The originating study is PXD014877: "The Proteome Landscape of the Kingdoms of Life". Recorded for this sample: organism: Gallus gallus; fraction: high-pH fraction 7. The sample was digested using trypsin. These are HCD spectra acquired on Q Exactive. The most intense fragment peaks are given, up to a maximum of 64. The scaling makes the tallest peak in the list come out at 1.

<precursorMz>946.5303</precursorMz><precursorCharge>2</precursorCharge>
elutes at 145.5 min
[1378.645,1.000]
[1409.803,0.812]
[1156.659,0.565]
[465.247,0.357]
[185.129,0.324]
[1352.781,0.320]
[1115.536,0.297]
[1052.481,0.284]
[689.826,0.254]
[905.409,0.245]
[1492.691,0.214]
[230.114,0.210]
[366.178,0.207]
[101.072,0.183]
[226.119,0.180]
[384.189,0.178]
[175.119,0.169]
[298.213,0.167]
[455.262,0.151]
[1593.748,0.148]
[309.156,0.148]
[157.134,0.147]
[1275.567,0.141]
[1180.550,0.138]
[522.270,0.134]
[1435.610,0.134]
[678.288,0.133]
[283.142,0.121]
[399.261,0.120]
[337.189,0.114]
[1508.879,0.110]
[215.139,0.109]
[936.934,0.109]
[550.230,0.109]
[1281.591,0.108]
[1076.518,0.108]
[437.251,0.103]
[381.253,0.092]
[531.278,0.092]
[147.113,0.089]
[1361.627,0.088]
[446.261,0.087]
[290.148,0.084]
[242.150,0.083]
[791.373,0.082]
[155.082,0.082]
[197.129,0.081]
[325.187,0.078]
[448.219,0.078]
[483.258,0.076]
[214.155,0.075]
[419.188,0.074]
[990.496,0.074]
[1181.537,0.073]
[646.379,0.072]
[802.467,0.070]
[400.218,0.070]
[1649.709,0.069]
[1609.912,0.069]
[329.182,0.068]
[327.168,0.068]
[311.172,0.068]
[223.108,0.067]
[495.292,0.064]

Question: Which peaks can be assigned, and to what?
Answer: y1 = 147.113, y4 = 446.261, y6 = 646.379, y8 = 802.467, y12 = 1156.659, y14 = 1352.781, y15 = 1409.803, y16 = 1508.879, y17 = 1609.912, b2 = 155.082, b3 = 283.142, b4 = 384.189, b5 = 483.258, b4-H2O = 366.178, b5-H2O = 465.247, b6-H2O = 522.270, a5 = 455.262, internal-PQT-H2O = 309.156, internal-QTV-H2O = 311.172, internal-PQT = 327.168, internal-QTV = 329.182, imm Q = 101.072

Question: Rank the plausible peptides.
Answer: GPQTVGPVPSAVGVSIAIDK
Probability correct: 99%
Alternatives: nothing close
Likely co-fragmented peptide: ALITNPTQFNLQMEDR (2+, m/z 945.98): y1 = 175.119, b2 = 185.129, y2 = 290.148, b3 = 298.213, b4 = 399.261, y3 = 419.188, y4 = 550.230, y5 = 678.288, y6 = 791.373, y8 = 1052.481, y9 = 1180.550, y10 = 1281.591, y11 = 1378.645, y12 = 1492.691